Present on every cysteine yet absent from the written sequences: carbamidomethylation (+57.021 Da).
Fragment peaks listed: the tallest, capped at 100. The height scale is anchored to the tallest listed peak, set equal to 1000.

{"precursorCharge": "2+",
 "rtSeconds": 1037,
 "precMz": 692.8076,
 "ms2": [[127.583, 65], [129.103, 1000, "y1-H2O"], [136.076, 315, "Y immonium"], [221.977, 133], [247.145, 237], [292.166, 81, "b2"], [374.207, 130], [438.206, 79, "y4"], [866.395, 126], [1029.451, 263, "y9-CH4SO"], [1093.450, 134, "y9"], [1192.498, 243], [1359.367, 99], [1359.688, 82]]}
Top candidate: KYYSEFESGM(+15.99)K
Posterior probability: 0.60
Also possible: anything else (prob. 0.40)

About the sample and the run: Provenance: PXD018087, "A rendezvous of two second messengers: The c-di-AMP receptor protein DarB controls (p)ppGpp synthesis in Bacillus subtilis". Sample origin: Bacillus subtilis subsp. subtilis str. 168. Peptides were produced with trypsin as the protease. Spectra were acquired by HCD fragmentation.